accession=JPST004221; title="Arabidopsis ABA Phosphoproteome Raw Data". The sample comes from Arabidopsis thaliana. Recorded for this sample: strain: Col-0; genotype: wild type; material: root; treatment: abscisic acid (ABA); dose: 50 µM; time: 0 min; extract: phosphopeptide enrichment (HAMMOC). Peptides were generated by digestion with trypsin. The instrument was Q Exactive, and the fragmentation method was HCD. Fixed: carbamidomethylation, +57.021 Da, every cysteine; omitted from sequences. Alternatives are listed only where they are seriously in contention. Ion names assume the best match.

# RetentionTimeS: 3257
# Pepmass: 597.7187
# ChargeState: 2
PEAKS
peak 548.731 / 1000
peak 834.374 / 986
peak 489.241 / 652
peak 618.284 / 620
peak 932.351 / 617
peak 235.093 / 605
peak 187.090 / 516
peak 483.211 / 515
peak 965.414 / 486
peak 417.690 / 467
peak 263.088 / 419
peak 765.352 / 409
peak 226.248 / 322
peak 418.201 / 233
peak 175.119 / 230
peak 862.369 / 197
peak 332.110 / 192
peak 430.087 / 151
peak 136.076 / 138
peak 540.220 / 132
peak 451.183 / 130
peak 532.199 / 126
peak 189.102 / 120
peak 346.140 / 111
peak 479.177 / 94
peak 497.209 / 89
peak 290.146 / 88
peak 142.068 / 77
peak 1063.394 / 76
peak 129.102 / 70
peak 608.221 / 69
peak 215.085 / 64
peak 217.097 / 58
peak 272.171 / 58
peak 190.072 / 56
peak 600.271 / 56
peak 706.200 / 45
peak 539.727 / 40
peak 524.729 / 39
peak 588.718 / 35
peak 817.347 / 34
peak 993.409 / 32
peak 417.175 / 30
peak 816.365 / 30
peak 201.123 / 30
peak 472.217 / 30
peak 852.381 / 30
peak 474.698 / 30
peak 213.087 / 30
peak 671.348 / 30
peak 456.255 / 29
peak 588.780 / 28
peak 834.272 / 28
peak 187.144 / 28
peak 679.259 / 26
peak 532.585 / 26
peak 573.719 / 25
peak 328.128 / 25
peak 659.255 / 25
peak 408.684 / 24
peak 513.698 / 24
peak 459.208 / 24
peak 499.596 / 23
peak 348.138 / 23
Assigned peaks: y1 = 175.119, y2 = 290.146, y3 = 418.201, y4 = 489.241, y5 = 618.284, y6 = 765.352, y7 = 932.351, y8 = 1063.394, y8^2 = 532.199, b2 = 263.088, b3 = 430.087, b5 = 706.200, y4-17 = 472.217, y5-18 = 600.271, y7-98 = 834.374, y7-98^2 = 417.690, y8-98 = 965.414, y8-98^2 = 483.211, b3-98 = 332.110, b4-98 = 479.177, b5-98 = 608.221, b6-98 = 679.259, a2 = 235.093, prec-98^2 = 548.731, prec-18^2 = 588.718
Best candidate: MMS(+79.97)FEAQDR
ID confidence: almost certain, 99%
Runners-up: none found
Error: -1.5 ppm
Bonds covered: 8 of 8
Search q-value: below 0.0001
Observed mass: 1193.423 Da